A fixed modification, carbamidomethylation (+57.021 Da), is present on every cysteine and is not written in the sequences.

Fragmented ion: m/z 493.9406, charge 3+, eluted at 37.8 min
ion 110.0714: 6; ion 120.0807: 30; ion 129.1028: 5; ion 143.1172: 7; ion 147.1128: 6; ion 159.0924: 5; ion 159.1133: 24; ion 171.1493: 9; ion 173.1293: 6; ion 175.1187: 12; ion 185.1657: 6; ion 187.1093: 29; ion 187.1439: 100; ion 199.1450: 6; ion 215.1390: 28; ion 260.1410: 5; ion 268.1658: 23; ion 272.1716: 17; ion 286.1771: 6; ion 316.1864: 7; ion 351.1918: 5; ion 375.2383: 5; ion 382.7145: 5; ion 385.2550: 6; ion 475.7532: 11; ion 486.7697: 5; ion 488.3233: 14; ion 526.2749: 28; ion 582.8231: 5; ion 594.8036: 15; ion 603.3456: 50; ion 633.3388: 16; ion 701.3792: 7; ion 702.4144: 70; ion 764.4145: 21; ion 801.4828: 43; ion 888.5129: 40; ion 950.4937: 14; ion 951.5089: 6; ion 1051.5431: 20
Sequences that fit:
1. TITITWGGQHIPR (almost certain)
Calculated monoisotopic mass: 1478.7994 Da | Precursor mass error: +0.4 ppm | Bonds covered: 8 of 12 | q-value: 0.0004 | Observed mass: 1478.800 Da | Termini: one end was not made by the enzyme
Peak annotations: {"175.1187": "y1", "272.1716": "y2", "385.2550": "y3", "764.4145": "y7", "382.7145": "y7 2+", "950.4937": "y8", "475.7532": "y8 2+", "1051.5431": "y9", "526.2749": "y9 2+", "582.8231": "y10 2+", "633.3388": "y11 2+", "215.1390": "b2", "316.1864": "b3", "187.1439": "a2", "110.0714": "immonium H", "159.0924": "immonium W"}

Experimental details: Source organism: Scophthalmus maximus. Recorded for this sample: material: liver lipid droplets; time: 48 hours post-injection; treatment: PBS injection (control). Digestion: trypsin. Mass spectrometer Q Exactive HF, fragmentation HCD.